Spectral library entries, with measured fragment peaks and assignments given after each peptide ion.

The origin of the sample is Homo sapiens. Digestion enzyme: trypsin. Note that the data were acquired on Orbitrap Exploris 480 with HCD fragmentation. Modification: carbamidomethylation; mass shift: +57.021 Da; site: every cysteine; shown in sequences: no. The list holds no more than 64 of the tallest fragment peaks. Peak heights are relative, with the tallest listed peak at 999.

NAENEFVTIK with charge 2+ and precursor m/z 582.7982
<pre>
[113.071,141]
[120.081,126] imm. F
[129.066,87]
[129.102,156] y1-18
[130.086,201] y1-17
[133.061,81]
[136.075,254]
[141.066,295]
[145.097,124]
[147.112,383] y1
[156.077,78]
[158.092,999] a2
[169.061,100] b2-17
[173.092,206]
[175.119,98]
[186.087,498] b2
[187.107,121]
[197.129,141]
[201.087,84]
[215.139,835]
[226.082,90]
[243.135,182]
[244.092,179]
[256.093,90]
[260.197,127] y2
[265.118,59]
[270.144,83]
[281.077,62]
[298.103,92] b3-17
[308.159,109]
[315.129,175] b3
[326.171,143]
[330.179,63]
[338.183,70]
[361.244,401] y3
[379.198,114]
[391.163,145] int NEF
[398.211,71]
[460.311,180] y4
[490.223,65]
[502.187,66]
[563.286,161]
[564.288,223]
[565.285,249]
[567.289,163]
[607.383,233] y5
[634.323,76]
[635.324,181]
[636.322,224]
[680.367,191]
[702.300,70]
[736.421,144] y6
[748.414,85]
[749.409,132]
[809.415,82]
[820.448,109]
[850.469,393] y7
[921.486,211]
[923.455,427]
[961.492,72] y8-18
[979.503,341] y8
[1052.502,127]
[1060.523,373]
[1063.485,72]
</pre>
Estimated probability: 99%